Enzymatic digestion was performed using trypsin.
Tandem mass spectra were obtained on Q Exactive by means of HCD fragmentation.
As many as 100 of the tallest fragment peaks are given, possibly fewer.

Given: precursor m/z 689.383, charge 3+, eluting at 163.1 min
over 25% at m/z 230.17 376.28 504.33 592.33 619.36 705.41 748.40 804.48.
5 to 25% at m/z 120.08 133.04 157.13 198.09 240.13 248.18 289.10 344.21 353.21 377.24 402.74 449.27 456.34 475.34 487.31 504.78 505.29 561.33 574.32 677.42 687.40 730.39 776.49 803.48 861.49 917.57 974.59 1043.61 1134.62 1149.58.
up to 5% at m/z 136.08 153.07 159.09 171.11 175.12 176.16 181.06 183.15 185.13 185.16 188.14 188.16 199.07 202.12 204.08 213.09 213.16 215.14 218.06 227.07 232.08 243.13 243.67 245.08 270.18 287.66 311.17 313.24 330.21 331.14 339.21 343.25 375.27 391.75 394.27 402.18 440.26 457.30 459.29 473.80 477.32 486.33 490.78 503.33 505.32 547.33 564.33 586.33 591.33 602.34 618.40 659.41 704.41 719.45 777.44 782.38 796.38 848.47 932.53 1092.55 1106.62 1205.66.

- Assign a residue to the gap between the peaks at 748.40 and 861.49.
  Here the gap is 113.09, a match for leucine or isoleucine (L/I) with its residue mass of 113.08.

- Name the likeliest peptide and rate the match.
    (+229.16)-FQSIVIGC(+57.02)ALEDQK(+229.16) (prob. 0.99)

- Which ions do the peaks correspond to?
  804.48 → b5
705.41 → b4
376.28 → y1
504.33 → y2
592.33 → b3
230.17 → tag ion
619.36 → y3
748.40 → y4
861.49 → y5
487.31 → y2-NH3
917.57 → b6
677.42 → a4
574.32 → b3-H2O
687.40 → b4-H2O
505.29 → b2
974.59 → b7
730.39 → y4-H2O
133.04 → imm C(cam)
377.24 → b1
289.10 → int(GC(+57.02)A)
1149.58 → y8
157.13 → int(AL-CO)
120.08 → imm F
776.49 → a5
1134.62 → b8
932.53 → y6
564.33 → a3
218.06 → int(GC(+57.02))
1205.66 → b9
243.13 → int(LE)
1092.55 → y7
215.14 → int(LE-CO)
232.08 → int(C(+57.02)A)
185.16 → int(IV-CO)
331.14 → int(IGC(+57.02))
185.13 → int(AL)
204.08 → int(C(+57.02)A-CO)
213.16 → int(IV)
602.34 → y3-NH3
171.11 → int(IG)
270.18 → int(VIG)
1106.62 → a8
245.08 → int(ED)
402.18 → int(IGC(+57.02)A)
227.07 → int(ED-H2O)

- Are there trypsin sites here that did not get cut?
  No missed sites.

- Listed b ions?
  b1, b2, b3, b4, b5, b6, b7, b8 and b9.

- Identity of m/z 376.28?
  At m/z 376.28 the ion is y1, which denotes the last residue (K), charge 1+.

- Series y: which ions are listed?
  y1, y2, y3, y4, y5, y6, y7 and y8.